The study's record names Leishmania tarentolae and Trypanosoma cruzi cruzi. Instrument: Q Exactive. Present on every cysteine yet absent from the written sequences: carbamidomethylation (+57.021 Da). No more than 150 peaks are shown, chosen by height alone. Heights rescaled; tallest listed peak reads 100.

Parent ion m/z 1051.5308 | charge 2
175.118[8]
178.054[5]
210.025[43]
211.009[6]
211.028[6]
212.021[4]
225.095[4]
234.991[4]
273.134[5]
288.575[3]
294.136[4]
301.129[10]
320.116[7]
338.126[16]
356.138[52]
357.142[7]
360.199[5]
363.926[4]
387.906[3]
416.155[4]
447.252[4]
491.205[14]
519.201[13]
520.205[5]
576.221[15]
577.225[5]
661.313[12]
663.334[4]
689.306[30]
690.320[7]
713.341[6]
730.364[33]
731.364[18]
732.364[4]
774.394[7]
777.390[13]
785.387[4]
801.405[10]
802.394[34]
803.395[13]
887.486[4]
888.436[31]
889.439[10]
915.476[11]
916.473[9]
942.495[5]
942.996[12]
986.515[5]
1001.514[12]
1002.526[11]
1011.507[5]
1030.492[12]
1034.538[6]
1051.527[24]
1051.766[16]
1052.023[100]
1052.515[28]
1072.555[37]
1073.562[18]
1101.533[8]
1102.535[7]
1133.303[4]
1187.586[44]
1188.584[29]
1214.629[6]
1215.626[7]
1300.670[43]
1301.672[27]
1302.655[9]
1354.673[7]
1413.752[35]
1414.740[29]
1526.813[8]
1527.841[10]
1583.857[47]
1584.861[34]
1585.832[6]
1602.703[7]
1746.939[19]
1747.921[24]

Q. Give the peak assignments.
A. 175.118 (y1), 225.095 (internal SH), 273.134 (internal HY-CO), 301.129 (internal HY), 338.126 (b3-H2O), 356.138 (b3), 357.142 (b3 iso1), 360.199 (y3), 416.155 (internal SAPC), 491.205 (a4), 519.201 (b4), 520.205 (b4 iso1), 576.221 (b5), 577.225 (b5 iso1), 661.313 (a6), 689.306 (b6), 690.320 (b6 iso1), 713.341 (y6-NH3), 730.364 (y6), 731.364 (y6 iso1), 732.364 (y6 iso2), 774.394 (a7), 801.405 (y7), 802.394 (b7), 803.395 (b7 iso1), 887.486 (a8), 888.436 (y8), 889.439 (y8 iso1), 915.476 (b8), 916.473 (b8 iso1), 942.495 (y17++), 1001.514 (y9), 1002.526 (y9 iso1), 1030.492 (b9), 1051.527 (p++), 1072.555 (y10), 1073.562 (y10 iso1), 1101.533 (b10), 1102.535 (b10 iso1), 1187.586 (y11), 1188.584 (y11 iso1), 1214.629 (b11), 1215.626 (b11 iso1), 1300.670 (y12), 1301.672 (y12 iso1), 1302.655 (y12 iso2), 1354.673 (b13-H2O), 1413.752 (y13), 1414.740 (y13 iso1), 1583.857 (y15), 1584.861 (y15 iso1), 1746.939 (y16), 1747.921 (y16 iso1)

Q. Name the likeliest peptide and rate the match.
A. MSHYGLLIDALSAPCLGQR (prob. 0.99)